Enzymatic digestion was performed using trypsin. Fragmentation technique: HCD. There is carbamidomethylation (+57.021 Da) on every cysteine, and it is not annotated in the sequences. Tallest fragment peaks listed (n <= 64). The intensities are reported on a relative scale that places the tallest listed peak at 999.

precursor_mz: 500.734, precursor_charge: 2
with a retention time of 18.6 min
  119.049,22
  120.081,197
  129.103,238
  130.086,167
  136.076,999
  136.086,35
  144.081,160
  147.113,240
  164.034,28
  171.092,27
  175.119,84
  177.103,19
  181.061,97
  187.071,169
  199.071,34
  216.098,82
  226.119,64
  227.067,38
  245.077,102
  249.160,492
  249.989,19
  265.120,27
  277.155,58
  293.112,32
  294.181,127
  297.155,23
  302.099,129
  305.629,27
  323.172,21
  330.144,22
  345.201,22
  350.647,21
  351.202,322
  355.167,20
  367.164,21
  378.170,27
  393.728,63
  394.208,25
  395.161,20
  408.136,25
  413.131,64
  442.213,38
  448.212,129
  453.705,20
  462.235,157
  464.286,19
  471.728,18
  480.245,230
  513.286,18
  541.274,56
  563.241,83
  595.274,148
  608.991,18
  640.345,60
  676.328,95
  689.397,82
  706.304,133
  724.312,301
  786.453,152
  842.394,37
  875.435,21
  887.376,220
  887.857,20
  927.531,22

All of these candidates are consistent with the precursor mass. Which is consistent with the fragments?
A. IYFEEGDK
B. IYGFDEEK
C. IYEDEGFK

Selected: C, IYEDEGFK.

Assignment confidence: near certain
Labelled peaks:
  120.081 imm(F)
  129.103 y1-H2O
  130.086 y1-NH3
  136.076 imm(Y)
  147.113 y1
  187.071 internal EG
  227.067 internal ED-H2O
  245.077 internal ED
  249.160 a2
  265.120 internal YE-CO
  277.155 b2
  293.112 internal YE
  294.181 y2
  302.099 internal DEG
  351.202 y3
  408.136 internal YED
  462.235 y4-H2O
  480.245 y4
  595.274 y5
  706.304 y6-H2O
  724.312 y6
  887.376 y7